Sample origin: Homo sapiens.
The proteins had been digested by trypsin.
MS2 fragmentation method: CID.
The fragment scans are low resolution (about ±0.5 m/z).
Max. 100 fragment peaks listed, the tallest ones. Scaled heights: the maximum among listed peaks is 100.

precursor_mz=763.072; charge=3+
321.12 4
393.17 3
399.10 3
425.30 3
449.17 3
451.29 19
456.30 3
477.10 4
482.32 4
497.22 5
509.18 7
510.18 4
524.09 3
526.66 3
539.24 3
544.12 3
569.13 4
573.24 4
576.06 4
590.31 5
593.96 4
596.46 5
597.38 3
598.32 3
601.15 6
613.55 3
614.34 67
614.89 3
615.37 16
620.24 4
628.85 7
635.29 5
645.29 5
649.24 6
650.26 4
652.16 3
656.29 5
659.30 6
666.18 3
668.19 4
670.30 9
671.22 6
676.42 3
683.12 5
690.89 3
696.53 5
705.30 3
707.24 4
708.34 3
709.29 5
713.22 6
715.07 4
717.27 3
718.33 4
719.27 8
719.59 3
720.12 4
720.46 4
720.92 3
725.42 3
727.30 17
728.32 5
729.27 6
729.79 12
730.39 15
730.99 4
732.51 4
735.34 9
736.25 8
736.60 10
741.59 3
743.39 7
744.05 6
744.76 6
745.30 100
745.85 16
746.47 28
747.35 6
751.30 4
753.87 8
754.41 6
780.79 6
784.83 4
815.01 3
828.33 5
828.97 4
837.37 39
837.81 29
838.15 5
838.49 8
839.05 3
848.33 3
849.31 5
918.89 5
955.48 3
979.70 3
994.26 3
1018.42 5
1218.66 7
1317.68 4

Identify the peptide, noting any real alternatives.
- M[+15.9949]TDLLEEGITVVENIYK[+304.2071]	99%

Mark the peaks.
451.29 [y1] | 477.10 [b4] | 590.31 [b5] | 614.34 [y2] | 719.27 [b6] | 727.30 [y3] | 728.32 [y3 M+1] | 837.37 [b15^2] | 848.33 [b7] | 1018.42 [b9] | 1218.66 [b11] | 1317.68 [b12]

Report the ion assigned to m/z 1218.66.
Ion: b11. m/z: 1218.66. Corresponds to the first 11 residues (MTDLLEEGITV), charge 1+.

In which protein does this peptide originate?
Syntaxin-binding protein 3 (STXBP3, O00186), residues 51 to 67.

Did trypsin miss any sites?
Missed cleavages: none.